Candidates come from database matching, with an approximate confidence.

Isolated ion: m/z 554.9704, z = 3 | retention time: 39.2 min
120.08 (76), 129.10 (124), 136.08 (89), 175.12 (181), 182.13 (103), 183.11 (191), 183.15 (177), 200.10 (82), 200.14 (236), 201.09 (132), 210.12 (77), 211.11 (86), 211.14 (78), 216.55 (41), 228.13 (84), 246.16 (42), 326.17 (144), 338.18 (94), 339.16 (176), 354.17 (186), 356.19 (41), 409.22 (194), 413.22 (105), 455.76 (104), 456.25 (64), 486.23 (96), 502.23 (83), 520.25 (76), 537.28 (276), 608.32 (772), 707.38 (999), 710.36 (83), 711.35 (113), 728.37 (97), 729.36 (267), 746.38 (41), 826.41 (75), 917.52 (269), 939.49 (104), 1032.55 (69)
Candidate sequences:
1. QVQFKDPIVAQYAR (0.99)
PTMs: none | Theoretical neutral mass: 1661.8889 Da | Explained intensity: 81% | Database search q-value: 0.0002 | Neutral mass: 1661.889 Da
Peak identities: y6 = 707.38 | y5 = 608.32 | y4 = 537.28 | y8 = 917.52 | b6-NH3 = 729.36 | a2 = 200.14 | y3 = 409.22 | y1 = 175.12 | int PI-CO = 183.15 | b3-NH3 = 339.16 | int DPI = 326.17 | b7-H2O(2+) = 413.22 | b8-NH3 = 939.49 | b6-H2O = 728.37 | b4-NH3 = 486.23 | b3-H2O = 338.18 | imm Y = 136.08 | b2-NH3 = 211.11 | b2 = 228.13 | int AQ = 200.10 | int PI = 211.14 | b2-H2O = 210.12 | imm F = 120.08 | y4-NH3 = 520.25 | b7-NH3 = 826.41 | y9 = 1032.55 | y2 = 246.16 | b3 = 356.19 | b6 = 746.38

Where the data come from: The peptides come from proteins digested with trypsin. The data come from Q Exactive HF.